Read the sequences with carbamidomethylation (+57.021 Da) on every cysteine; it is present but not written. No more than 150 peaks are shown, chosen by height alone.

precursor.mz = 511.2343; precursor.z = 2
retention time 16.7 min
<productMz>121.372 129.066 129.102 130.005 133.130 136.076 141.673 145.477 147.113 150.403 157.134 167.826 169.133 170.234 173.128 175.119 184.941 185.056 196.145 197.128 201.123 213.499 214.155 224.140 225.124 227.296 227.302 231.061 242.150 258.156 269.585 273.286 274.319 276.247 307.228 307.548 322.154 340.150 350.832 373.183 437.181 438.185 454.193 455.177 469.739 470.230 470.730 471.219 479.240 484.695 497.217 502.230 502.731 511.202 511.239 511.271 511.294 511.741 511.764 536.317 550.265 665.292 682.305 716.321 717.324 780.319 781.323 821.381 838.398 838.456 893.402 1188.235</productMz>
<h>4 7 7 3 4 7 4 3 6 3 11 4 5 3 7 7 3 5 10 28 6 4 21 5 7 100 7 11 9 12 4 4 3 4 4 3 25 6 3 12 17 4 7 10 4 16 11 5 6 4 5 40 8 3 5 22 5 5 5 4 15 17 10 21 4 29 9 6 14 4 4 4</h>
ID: QLDDLN(deam)M(ox)R
Confidence in the match: 99%
Runners-up: nothing close
Monoisotopic mass: 1020.4546 Da; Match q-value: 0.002; Taxon: Homo sapiens; Precursor neutral mass: 1020.454 Da
Peak labels:
175.119  y1
214.155  a2
224.140  b2-H2O
225.124  b2-NH3
242.150  b2
258.156  y2-CH4SO
322.154  y2
340.150  b3-NH3
373.183  y3-CH4SO
437.181  y3
438.185  y3 isotope
454.193  b4-H2O
455.177  b4-NH3
502.230  prec-H2O²⁺
502.731  prec-H2O²⁺ isotope
550.265  y4
665.292  y5
682.305  b6-H2O
716.321  y6-CH4SO
717.324  y6-CH4SO isotope
780.319  y6
781.323  y6 isotope
893.402  y7

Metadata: Sample origin: Homo sapiens. Enzymatic digestion was performed using trypsin. Run on Orbitrap Exploris 480, fragmented with HCD.